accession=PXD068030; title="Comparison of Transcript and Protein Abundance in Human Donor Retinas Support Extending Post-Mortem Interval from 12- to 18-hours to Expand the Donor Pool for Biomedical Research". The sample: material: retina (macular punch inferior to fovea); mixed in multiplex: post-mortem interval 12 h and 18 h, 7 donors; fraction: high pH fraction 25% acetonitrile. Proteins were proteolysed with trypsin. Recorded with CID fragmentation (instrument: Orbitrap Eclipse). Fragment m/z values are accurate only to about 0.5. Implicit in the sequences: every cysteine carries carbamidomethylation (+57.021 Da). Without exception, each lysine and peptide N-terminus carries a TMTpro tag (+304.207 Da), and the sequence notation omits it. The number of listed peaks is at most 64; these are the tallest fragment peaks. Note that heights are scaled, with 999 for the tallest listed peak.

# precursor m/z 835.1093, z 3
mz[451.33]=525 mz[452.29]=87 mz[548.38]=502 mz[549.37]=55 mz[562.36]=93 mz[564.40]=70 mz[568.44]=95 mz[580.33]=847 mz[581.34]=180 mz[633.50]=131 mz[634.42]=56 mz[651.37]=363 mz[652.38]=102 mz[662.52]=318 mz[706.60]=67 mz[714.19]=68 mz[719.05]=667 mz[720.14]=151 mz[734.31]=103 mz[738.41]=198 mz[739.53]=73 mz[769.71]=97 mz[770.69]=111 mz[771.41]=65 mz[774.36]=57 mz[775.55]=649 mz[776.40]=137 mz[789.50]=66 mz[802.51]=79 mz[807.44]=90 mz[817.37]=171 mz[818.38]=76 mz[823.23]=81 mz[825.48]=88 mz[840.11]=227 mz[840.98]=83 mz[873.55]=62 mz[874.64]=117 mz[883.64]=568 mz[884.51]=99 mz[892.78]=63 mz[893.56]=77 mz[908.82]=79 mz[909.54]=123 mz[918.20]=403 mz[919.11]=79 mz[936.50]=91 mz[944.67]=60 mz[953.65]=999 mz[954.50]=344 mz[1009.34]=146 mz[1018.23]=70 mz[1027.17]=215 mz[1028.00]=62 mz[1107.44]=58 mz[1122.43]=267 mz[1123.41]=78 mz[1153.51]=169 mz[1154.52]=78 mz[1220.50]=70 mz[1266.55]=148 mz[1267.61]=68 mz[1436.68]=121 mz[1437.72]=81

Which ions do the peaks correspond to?
y1 +K = 451.33, y2 +E = 580.33, y3 +A = 651.37, y4 +S = 738.41, y5 +S = 825.48, y6 +E = 954.50, b8 = 1153.51, b9 +L = 1266.55, b10++ +G = 662.52, b11 +L = 1436.68, b11++ = 719.05, b12++ +L = 775.55, b13++ +E = 840.11, b14++ +S = 883.64, b17++ +SAE = 1027.17, y2-H2O = 562.36, y5-H2O = 807.44, y6-H2O = 936.50, b14-H2O++ = 874.64, b15-H2O++ = 918.20, b16-H2O++ = 953.65, y1 13C = 452.29, y2 13C = 581.34, y3 13C = 652.38, y4 13C = 739.53, b8 13C = 1154.52, b9 13C = 1267.61, b11 13C = 1437.72

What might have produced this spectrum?
MEEDGSTVLGLLESSAEK (almost certain, 99%)